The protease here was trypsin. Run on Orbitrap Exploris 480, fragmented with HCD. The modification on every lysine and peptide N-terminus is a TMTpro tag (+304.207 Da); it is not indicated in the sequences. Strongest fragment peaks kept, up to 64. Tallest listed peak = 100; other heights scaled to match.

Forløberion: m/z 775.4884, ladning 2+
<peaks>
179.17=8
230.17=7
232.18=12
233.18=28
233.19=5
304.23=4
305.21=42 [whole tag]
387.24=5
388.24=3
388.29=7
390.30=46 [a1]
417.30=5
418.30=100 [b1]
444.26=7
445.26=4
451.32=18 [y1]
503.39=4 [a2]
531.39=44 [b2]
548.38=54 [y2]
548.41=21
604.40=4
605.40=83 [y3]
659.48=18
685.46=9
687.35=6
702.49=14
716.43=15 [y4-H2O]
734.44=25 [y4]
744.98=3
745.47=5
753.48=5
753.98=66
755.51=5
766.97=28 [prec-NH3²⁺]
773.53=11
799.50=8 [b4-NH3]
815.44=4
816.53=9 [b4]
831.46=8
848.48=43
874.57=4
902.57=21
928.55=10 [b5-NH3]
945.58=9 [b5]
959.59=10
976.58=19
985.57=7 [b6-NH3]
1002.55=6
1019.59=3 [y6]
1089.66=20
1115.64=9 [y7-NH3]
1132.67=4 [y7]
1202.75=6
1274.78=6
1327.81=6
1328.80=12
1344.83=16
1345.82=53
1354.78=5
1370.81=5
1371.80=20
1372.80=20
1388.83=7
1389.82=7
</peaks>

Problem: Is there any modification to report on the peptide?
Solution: No modification to report.

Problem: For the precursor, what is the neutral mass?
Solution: Neutral mass = 2 × (m/z − 1.00728) = 1548.962 Da.

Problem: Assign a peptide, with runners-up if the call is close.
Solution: ILREEGPK, probability 0.99

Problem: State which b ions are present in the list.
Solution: b1, b2, b4 and b5.